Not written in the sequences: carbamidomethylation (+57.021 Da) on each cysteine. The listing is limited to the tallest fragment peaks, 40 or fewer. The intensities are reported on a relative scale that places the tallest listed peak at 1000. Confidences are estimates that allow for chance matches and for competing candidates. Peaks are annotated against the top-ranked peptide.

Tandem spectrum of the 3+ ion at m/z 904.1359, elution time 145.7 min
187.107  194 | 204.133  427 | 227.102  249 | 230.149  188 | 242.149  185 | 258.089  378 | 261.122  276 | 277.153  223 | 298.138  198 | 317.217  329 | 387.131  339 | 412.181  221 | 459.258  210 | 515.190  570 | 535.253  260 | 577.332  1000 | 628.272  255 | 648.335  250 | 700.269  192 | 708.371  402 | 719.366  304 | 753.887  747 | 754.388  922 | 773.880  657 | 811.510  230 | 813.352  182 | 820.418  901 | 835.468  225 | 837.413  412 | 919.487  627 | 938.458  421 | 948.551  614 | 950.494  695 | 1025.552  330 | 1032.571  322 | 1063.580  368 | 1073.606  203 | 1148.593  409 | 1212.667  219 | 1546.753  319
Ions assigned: 577.332 (y5), 950.494 (y8), 948.551 (b8), 204.133 (y2), 938.458 (y16²⁺), 837.413 (y7), 708.371 (y6), 1063.580 (y9), 317.217 (y3), 835.468 (b7), 412.181 (internal PEAN), 459.258 (internal FPLT), 298.138 (internal PEA), 187.107 (y2-NH3), 700.269 (internal PEANCQ), 230.149 (b2)
Likeliest peptide: TKFPLTFIPEANCQILEMPYIGK - 90%
Modified residues: only the fixed ones | Mass error: -1.9 ppm | Share of listed intensity explained: 39% | Bond coverage: 10 of 22 | Protein match: Serpin B6 (LOC115569725, A0A671Z396) | Protein positions: 247-269 | Protein's organism: Sparus aurata | Precursor neutral mass: 2709.386 Da | Order not fixed by the main ion series: T1-K2, F3-F7, P9-Q14, P19-Y20, G22-K23

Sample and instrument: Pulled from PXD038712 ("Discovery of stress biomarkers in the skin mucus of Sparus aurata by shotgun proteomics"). The sample was taken from Sparus aurata. Experimental condition: material: skin mucus; treatment: repeated net-handling. The sample was digested using trypsin. Spectrometer: Q Exactive.